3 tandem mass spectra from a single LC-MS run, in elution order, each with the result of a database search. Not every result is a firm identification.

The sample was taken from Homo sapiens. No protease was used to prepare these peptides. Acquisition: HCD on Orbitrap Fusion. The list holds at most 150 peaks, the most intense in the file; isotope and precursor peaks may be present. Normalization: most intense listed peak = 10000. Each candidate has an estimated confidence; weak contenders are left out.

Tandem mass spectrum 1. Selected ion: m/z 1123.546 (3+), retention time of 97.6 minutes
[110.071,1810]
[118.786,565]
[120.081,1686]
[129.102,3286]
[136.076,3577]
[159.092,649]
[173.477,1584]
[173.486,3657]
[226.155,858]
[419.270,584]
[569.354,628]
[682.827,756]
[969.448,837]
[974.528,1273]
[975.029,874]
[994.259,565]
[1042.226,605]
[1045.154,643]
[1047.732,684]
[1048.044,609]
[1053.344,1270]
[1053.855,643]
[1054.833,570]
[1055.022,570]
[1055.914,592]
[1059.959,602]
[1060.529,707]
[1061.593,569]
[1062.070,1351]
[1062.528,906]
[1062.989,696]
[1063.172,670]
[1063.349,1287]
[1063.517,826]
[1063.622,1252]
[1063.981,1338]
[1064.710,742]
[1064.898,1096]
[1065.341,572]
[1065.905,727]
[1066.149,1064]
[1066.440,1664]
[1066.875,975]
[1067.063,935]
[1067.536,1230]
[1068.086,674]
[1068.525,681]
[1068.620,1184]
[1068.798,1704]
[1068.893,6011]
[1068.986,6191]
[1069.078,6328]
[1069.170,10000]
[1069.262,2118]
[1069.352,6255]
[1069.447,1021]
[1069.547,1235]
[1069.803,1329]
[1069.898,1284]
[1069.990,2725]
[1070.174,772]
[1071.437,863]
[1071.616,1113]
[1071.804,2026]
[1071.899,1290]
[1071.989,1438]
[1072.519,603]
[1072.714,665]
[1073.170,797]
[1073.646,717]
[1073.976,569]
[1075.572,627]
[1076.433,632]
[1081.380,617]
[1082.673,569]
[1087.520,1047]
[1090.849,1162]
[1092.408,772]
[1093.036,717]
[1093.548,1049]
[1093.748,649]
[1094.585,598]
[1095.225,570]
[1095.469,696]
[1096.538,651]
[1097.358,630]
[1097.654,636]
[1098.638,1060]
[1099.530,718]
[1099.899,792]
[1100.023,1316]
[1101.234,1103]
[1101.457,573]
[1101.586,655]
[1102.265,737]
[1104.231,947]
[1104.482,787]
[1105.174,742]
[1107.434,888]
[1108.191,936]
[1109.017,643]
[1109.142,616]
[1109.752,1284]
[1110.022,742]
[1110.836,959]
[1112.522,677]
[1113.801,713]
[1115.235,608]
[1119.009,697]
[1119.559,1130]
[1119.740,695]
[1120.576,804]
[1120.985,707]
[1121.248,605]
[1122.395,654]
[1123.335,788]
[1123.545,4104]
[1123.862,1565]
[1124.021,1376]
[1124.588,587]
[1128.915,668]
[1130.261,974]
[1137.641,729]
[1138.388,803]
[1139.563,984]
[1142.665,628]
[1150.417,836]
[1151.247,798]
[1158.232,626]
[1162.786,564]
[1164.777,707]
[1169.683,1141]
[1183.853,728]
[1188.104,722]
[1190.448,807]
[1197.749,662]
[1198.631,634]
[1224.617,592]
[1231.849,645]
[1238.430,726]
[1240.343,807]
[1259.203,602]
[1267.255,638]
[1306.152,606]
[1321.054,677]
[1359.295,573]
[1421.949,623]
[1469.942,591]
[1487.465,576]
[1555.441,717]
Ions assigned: none made
Suggested sequence: no confident match

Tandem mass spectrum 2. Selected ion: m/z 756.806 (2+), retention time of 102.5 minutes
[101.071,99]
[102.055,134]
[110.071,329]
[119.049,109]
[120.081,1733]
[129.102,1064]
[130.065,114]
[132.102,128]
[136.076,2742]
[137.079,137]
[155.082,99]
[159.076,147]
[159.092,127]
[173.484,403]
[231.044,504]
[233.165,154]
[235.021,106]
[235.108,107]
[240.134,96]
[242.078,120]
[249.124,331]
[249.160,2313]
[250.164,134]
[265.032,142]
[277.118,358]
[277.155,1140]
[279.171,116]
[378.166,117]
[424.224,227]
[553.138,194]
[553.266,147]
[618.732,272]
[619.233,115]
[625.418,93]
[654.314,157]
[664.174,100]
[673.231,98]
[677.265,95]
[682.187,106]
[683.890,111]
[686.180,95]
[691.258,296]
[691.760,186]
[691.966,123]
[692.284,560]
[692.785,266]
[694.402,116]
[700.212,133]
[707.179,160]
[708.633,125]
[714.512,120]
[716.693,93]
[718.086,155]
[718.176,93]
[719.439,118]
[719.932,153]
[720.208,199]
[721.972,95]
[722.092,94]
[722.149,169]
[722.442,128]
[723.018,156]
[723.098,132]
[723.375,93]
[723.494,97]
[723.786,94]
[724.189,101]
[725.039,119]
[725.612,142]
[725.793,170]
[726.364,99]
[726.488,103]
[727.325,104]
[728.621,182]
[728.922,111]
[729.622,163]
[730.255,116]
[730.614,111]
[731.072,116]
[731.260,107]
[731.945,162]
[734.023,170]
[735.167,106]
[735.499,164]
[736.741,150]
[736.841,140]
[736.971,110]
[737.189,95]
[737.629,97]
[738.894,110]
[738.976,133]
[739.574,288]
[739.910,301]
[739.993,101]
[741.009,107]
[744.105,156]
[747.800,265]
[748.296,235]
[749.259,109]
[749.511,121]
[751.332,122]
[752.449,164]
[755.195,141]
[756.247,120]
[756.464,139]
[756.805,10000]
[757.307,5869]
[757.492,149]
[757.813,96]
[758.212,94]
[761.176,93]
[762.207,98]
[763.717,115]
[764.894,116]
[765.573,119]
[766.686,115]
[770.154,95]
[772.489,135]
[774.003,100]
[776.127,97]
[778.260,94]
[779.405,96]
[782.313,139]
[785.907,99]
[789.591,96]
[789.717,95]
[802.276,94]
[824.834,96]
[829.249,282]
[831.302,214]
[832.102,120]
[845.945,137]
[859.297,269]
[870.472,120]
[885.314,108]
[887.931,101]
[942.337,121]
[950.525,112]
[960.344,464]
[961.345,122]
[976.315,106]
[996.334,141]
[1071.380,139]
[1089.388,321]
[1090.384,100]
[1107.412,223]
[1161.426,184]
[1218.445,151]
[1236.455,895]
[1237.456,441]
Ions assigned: none made
Suggested sequence: no reliable match

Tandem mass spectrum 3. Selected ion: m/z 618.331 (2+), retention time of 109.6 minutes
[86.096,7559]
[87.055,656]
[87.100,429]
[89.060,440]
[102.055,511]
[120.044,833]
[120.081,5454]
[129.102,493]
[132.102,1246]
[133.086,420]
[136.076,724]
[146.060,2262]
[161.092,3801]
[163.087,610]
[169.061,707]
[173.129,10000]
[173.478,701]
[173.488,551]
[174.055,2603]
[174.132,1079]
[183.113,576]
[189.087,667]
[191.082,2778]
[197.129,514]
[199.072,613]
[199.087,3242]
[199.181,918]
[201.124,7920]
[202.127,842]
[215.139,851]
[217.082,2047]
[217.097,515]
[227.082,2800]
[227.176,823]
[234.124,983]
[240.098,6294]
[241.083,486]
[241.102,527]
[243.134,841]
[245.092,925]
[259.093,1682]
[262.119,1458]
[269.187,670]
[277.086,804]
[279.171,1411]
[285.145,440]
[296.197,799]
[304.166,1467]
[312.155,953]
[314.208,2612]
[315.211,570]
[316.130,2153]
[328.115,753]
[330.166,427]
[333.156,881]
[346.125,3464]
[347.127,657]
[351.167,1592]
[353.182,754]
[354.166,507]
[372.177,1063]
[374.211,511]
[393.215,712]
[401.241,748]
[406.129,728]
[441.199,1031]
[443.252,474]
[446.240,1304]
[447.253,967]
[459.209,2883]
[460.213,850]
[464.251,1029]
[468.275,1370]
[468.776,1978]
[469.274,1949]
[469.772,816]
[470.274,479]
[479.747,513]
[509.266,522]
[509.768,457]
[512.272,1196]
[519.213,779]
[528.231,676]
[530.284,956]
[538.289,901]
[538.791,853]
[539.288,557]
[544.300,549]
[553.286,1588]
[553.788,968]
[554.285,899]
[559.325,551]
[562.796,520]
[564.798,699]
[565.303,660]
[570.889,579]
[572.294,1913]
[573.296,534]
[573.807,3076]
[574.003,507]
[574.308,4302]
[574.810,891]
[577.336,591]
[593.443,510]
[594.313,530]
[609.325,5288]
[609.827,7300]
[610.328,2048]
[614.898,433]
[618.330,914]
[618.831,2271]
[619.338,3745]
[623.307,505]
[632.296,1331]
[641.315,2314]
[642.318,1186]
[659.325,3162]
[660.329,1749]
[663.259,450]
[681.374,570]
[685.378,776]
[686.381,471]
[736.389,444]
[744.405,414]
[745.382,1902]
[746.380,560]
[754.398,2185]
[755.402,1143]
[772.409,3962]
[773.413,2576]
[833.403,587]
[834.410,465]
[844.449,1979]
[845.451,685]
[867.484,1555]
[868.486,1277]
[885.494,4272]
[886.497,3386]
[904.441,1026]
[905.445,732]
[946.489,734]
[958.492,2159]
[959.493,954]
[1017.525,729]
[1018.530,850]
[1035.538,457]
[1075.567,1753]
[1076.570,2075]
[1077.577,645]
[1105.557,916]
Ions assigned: y3 +QVF (393.215), y4 +A (464.251), y5 +L (577.336), b2 +LL (227.176), b3 +S (314.208), b4 +S (401.241), b5 +E (530.284), b6 +E (659.325), b7 +L (772.409), y4-H2O (446.240), y8-H2O (904.441), b3-H2O (296.197), b5-H2O (512.272), b6-H2O (641.315), b7-H2O (754.398), a2 (199.181), parent-H2O^2 (609.325), parent^2 (618.330), internal-SEE-H2O (328.115), internal-SEE (346.125), internal-EEL-H2O (354.166), internal-EEL (372.177), internal-SEEL (459.209), imm L/I (86.096), imm E (102.055), imm F (120.081), imm L/I iso1 (87.100), b3 iso1 (315.211), internal-SEE iso1 (347.127), internal-SEEL iso1 (460.213), parent-H2O^2 iso1 (609.827), parent-H2O^2 iso2 (610.328), b6-H2O iso1 (642.318), b6 iso1 (660.329), b7-H2O iso1 (755.402), b7 iso1 (773.413), y8-H2O iso1 (905.445)
Suggested sequence: LLSSEELAQVF
Conf.: 0.98
Probably co-isolated: LLM[Oxidation]EELVNFI, charge 2, m/z 618.83; its peaks: y1 (132.102), y2 (279.171), b3 (374.211), b5 (632.296), b6 (745.382), b7 (844.449), b8 (958.492), b9 (1105.557)